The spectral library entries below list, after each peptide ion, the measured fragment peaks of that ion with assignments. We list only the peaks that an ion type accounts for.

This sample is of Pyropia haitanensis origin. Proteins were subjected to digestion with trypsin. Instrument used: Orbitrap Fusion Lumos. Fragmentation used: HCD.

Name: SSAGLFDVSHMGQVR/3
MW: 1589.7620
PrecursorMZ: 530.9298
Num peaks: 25
143.118 114 internal GL-CO
147.076 363 a(2)
157.060 351 b(2)-H2O
171.112 145 internal GL
175.072 318 b(2)
175.118 353 y(1)
228.098 281 b(3)-H2O
242.149 123 internal AGL
263.104 135 internal FD
303.134 149 b(4)
364.188 291 y(6) 2+
407.704 156 y(7) 2+
433.207 196 internal GLFD
457.236 224 y(8) 2+
459.270 211 y(4)
514.757 294 y(9) 2+
588.287 767 y(10) 2+
590.313 413 y(5)
673.338 515 y(12) 2+
708.859 614 y(13) 2+
727.372 418 y(6)
814.401 999 y(7)
913.469 357 y(8)
1028.497 515 y(9)
1175.550 313 y(10)
Confidence in the match: 0.99

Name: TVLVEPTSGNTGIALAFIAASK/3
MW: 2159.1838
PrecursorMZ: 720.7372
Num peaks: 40
157.134 105 internal IA-CO
171.112 56 internal GI
173.129 695 a(2)
185.129 94 internal IA
185.165 225 internal VL-CO
199.109 55 internal PT
201.124 679 b(2)
213.160 181 internal VL
229.120 47 internal VE
234.146 170 y(2)
242.152 45 internal GIA
256.168 72 internal ALA
305.183 226 y(3)
314.209 585 b(3)
332.198 109 internal LAF
342.205 87 internal LVE
376.221 351 y(4)
385.282 47 a(4)
403.237 144 internal ALAF
413.279 198 b(4)
489.306 209 y(5)
524.309 50 b(5)-H2O
542.319 174 b(5)
558.254 91 internal PTSGNT
636.373 498 y(6)
707.412 783 y(7)
800.935 87 y(17)-H2O 2+
801.437 172 y(17)-NH3 2+
809.945 175 y(17) 2+
820.495 565 y(8)
884.475 56 b(9)
891.534 999 y(9)
998.506 43 b(10)
1004.611 144 y(10)
1061.631 284 y(11)
1138.573 86 b(12)-H2O
1139.567 91 b(12)-NH3
1156.588 244 b(12)
1162.679 93 y(12)
1333.761 42 y(14)
Confidence in the match: 0.99